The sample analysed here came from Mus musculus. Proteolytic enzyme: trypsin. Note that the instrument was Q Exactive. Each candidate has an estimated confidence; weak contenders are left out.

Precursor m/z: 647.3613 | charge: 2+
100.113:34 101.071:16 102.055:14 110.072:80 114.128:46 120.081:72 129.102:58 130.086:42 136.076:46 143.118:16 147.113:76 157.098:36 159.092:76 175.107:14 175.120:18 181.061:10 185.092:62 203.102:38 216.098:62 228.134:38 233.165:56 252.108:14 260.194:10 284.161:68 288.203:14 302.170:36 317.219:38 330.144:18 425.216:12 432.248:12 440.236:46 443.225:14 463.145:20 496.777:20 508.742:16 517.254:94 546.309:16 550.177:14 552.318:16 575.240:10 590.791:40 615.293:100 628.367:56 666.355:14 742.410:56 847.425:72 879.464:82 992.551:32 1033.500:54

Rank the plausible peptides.
  TTVIHNPVDGIK, 99%

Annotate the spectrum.
mz,ion
110.072,immonium H
129.102,y1-H2O+
130.086,y1-NH3+
147.113,y1+
175.107,a2+
185.092,b2-H2O+
203.102,b2+
252.108,int. HN
260.194,y2+
284.161,b3-H2O+
302.170,b3+
317.219,y3+
432.248,y4+
440.236,y8++
496.777,y9++
546.309,y10++
552.318,b5+
628.367,y6+
666.355,b6+
742.410,y7+
879.464,y8+
992.551,y9+

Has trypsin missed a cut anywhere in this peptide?
Zero.

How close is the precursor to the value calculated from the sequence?
The m/z should be 647.3617 in theory, so the error is -0.6 ppm.